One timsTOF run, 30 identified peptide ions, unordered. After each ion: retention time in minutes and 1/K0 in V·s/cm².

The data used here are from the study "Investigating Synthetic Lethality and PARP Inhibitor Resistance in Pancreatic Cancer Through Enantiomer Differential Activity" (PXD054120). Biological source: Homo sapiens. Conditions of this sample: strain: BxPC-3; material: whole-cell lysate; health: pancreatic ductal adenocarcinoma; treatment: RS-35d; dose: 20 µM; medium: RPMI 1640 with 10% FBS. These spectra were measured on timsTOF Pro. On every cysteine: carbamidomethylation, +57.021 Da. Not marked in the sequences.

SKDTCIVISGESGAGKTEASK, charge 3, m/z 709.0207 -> 1/K0 0.968, RT 17.4 min
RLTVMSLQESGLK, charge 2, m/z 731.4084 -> 1/K0 1.028, RT 30.4 min
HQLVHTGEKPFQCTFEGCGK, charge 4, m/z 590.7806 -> 1/K0 0.893, RT 22.3 min
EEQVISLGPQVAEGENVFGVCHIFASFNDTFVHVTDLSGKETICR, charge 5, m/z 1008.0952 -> 1/K0 1.172, RT 57.9 min
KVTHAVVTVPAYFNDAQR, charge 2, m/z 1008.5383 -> 1/K0 1.189, RT 28.4 min
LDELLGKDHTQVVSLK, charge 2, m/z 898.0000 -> 1/K0 1.200, RT 55.6 min
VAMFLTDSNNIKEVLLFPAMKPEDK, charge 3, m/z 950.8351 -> 1/K0 1.178, RT 50.0 min
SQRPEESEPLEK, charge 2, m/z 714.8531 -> 1/K0 0.972, RT 14.1 min
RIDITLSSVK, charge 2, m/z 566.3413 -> 1/K0 0.904, RT 27.6 min
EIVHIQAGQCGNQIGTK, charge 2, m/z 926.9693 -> 1/K0 1.112, RT 23.6 min
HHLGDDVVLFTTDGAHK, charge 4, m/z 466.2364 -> 1/K0 0.795, RT 28.0 min
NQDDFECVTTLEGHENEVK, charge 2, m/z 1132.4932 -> 1/K0 1.215, RT 31.2 min
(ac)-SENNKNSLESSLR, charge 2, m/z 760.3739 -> 1/K0 1.011, RT 22.4 min
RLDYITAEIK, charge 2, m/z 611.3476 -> 1/K0 0.950, RT 28.8 min
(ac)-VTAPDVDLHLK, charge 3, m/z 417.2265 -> 1/K0 0.759, RT 36.6 min
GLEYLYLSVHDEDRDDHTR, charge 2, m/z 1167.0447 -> 1/K0 1.268, RT 31.6 min
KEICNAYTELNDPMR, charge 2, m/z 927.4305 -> 1/K0 1.125, RT 28.4 min
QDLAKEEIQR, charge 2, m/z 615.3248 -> 1/K0 0.924, RT 16.5 min
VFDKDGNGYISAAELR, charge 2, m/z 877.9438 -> 1/K0 1.112, RT 31.0 min
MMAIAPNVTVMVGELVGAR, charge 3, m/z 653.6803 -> 1/K0 0.944, RT 58.7 min
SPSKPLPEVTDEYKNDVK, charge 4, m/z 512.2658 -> 1/K0 0.866, RT 23.8 min
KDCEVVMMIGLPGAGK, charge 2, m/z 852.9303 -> 1/K0 1.073, RT 38.7 min
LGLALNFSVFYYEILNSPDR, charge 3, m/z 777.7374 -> 1/K0 1.005, RT 59.0 min
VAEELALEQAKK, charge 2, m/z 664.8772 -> 1/K0 0.991, RT 21.2 min
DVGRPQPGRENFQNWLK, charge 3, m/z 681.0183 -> 1/K0 0.840, RT 30.6 min
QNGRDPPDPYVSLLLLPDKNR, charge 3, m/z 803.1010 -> 1/K0 1.059, RT 40.6 min
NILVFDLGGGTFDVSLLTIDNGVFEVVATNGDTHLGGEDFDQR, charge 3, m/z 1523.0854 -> 1/K0 1.213, RT 59.0 min
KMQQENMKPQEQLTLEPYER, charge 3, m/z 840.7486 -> 1/K0 0.954, RT 27.1 min
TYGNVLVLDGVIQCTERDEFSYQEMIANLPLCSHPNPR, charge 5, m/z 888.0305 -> 1/K0 1.083, RT 57.6 min
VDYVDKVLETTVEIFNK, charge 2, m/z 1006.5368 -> 1/K0 1.225, RT 57.5 min